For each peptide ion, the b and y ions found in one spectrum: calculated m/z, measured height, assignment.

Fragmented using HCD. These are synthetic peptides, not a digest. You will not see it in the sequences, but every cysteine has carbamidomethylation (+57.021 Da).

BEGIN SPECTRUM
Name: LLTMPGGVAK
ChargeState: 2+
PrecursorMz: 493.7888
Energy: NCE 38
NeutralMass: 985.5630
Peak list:
528.314 = 100 [y6]
227.175 = 22 [b2]
760.402 = 17 [y8]
218.150 = 11 [y2]
659.354 = 11 [y7]
328.223 = 8 [b3]
431.261 = 8 [y5]
374.240 = 7 [y4]
147.113 = 6 [y1]
264.661 = 5 [y6²⁺]
317.218 = 4 [y3]
873.486 = 3 [y9]
437.247 = 1 [y9²⁺]
613.338 = 1 [b6]
END SPECTRUM

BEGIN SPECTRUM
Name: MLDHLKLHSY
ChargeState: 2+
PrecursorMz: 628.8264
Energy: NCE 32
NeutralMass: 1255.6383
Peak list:
494.773 = 100 [b8²⁺]
538.289 = 57 [b9²⁺]
449.251 = 57 [y7²⁺]
269.113 = 54 [y2]
506.764 = 53 [y8²⁺]
406.172 = 51 [y3]
497.218 = 47 [b4]
610.302 = 44 [b5]
182.081 = 43 [y1]
647.351 = 40 [y5]
760.435 = 37 [y6]
1012.521 = 36 [y8]
360.159 = 29 [b3]
563.306 = 25 [y9²⁺]
245.132 = 25 [b2]
897.494 = 23 [y7]
851.481 = 21 [b7]
519.256 = 20 [y4]
988.540 = 19 [b8]
738.397 = 14 [b6]
426.244 = 6 [b7²⁺]
1125.605 = 5 [y9]
END SPECTRUM

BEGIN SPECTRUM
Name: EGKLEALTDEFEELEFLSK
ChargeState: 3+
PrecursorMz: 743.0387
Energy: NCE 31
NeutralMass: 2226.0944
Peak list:
994.509 = 100 [y8]
865.467 = 94 [y7]
736.424 = 69 [y6]
234.145 = 69 [y2]
623.340 = 67 [y5]
494.297 = 62 [y4]
1141.578 = 49 [y9]
1086.531 = 40 [b10]
347.229 = 38 [y3]
741.414 = 33 [b7]
628.330 = 30 [b6]
957.489 = 29 [b9]
842.462 = 25 [b8]
147.113 = 21 [y1]
557.293 = 17 [b5]
479.248 = 14 [b9²⁺]
543.769 = 13 [b10²⁺]
1385.647 = 11 [y11]
428.250 = 10 [b4]
1270.620 = 10 [y10]
1233.600 = 7 [b11]
571.292 = 7 [y9²⁺]
746.346 = 7 [b13²⁺]
315.166 = 6 [b3]
681.825 = 6 [b12²⁺]
1362.642 = 6 [b12]
1491.685 = 5 [b13]
421.735 = 5 [b8²⁺]
368.716 = 3 [y6²⁺]
END SPECTRUM

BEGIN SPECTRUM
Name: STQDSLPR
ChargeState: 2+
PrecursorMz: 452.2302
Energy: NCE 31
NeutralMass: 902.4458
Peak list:
587.315 = 100 [y5]
715.373 = 95 [y6]
472.288 = 64 [y4]
272.172 = 59 [y2]
189.087 = 29 [b2]
385.256 = 12 [y3]
358.190 = 8 [y6²⁺]
175.119 = 7 [y1]
408.714 = 5 [y7²⁺]
432.173 = 2 [b4]
816.421 = 2 [y7]
317.146 = 2 [b3]
519.205 = 1 [b5]
236.648 = 1 [y4²⁺]
END SPECTRUM

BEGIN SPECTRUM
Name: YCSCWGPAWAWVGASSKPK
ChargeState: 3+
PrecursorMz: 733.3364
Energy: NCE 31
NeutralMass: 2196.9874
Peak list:
674.383 = 100 [y7]
773.452 = 46 [y8]
959.531 = 34 [y9]
324.101 = 29 [b2]
1030.568 = 26 [y10]
244.166 = 20 [y2]
721.383 = 19 [y14²⁺]
982.355 = 17 [b8]
937.954 = 15 [y17²⁺]
546.325 = 14 [y5]
814.423 = 14 [y15²⁺]
1239.471 = 12 [b10]
617.362 = 12 [y6]
692.872 = 11 [y13²⁺]
1216.647 = 10 [y11]
459.293 = 7 [y4]
894.438 = 5 [y16²⁺]
147.113 = 5 [y1]
387.229 = 5 [y8²⁺]
814.265 = 5 [b6]
1384.737 = 5 [y13]
1441.759 = 4 [y14]
411.133 = 4 [b3]
757.243 = 4 [b5]
608.827 = 4 [y11²⁺]
372.261 = 4 [y3]
1168.434 = 3 [b9]
1287.684 = 2 [y12]
480.269 = 2 [y9²⁺]
571.164 = 1 [b4]
515.788 = 1 [y10²⁺]
1017.969 = 1 [y18²⁺]
1425.550 = 1 [b11]
END SPECTRUM

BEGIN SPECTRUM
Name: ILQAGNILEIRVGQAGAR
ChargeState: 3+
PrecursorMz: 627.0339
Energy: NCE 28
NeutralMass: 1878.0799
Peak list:
826.963 = 100 [y16²⁺]
762.934 = 78 [y15²⁺]
727.415 = 52 [y14²⁺]
227.175 = 17 [b2]
585.341 = 17 [y11²⁺]
528.799 = 12 [y10²⁺]
883.505 = 12 [y17²⁺]
355.234 = 10 [b3]
464.278 = 8 [y9²⁺]
698.905 = 8 [y13²⁺]
641.883 = 6 [y12²⁺]
175.119 = 4 [y1]
597.336 = 3 [b6]
426.271 = 3 [b4]
407.736 = 2 [y8²⁺]
559.295 = 1 [y6]
END SPECTRUM

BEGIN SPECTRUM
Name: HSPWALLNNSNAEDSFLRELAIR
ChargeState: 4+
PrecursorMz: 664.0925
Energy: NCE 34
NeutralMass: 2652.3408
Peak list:
579.267 = 100 [b5]
692.352 = 97 [b6]
552.830 = 90 [y9²⁺]
767.405 = 85 [y13²⁺]
810.921 = 76 [y14²⁺]
924.964 = 75 [y16²⁺]
710.383 = 61 [y12²⁺]
867.942 = 60 [y15²⁺]
225.098 = 48 [b2]
674.865 = 42 [y11²⁺]
175.119 = 41 [y1]
610.343 = 32 [y10²⁺]
805.436 = 21 [b7]
981.506 = 15 [y17²⁺]
508.230 = 15 [b4]
472.324 = 15 [y4]
601.367 = 9 [y5]
919.478 = 9 [b8]
346.679 = 7 [b6²⁺]
288.203 = 5 [y2]
517.264 = 4 [b9²⁺]
1038.048 = 4 [y18²⁺]
359.240 = 4 [y3]
1104.652 = 4 [y9]
560.780 = 4 [b10²⁺]
1033.521 = 4 [b9]
1073.566 = 3 [y19²⁺]
290.137 = 3 [b5²⁺]
435.780 = 3 [y7²⁺]
403.221 = 2 [b7²⁺]
322.151 = 2 [b3]
END SPECTRUM

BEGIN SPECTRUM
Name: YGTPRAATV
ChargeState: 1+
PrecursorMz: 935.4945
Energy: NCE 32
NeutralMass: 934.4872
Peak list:
614.362 = 100 [y6]
575.294 = 98 [b5]
818.416 = 46 [b8]
646.331 = 25 [b6]
717.368 = 21 [b7]
221.092 = 11 [b2]
322.140 = 10 [b3]
END SPECTRUM

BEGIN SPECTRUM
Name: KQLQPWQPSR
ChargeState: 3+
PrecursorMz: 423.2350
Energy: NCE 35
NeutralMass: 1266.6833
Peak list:
359.204 = 100 [y3]
487.262 = 34 [y4]
175.119 = 31 [y1]
498.303 = 18 [b4]
595.356 = 11 [b5]
262.151 = 10 [y2]
180.106 = 10 [y3²⁺]
673.342 = 9 [y5]
370.245 = 8 [b3]
770.394 = 5 [y6]
257.161 = 5 [b2]
781.436 = 5 [b6]
385.701 = 4 [y6²⁺]
249.655 = 3 [b4²⁺]
244.135 = 1 [y4²⁺]
391.221 = 1 [b6²⁺]
298.182 = 1 [b5²⁺]
END SPECTRUM

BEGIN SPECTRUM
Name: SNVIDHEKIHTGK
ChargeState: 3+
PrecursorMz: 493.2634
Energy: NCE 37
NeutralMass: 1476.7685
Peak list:
202.082 = 100 [b2]
305.182 = 48 [y3]
475.264 = 47 [y8²⁺]
442.241 = 32 [y4]
532.778 = 31 [y9²⁺]
589.320 = 29 [y10²⁺]
204.134 = 26 [y2]
812.462 = 25 [y7]
683.420 = 18 [y6]
147.113 = 15 [y1]
638.854 = 15 [y11²⁺]
555.325 = 15 [y5]
1064.548 = 11 [y9]
301.151 = 10 [b3]
949.521 = 9 [y8]
221.624 = 3 [y4²⁺]
695.875 = 3 [y12²⁺]
666.339 = 3 [b12²⁺]
1177.632 = 2 [y10]
587.304 = 1 [b10²⁺]
END SPECTRUM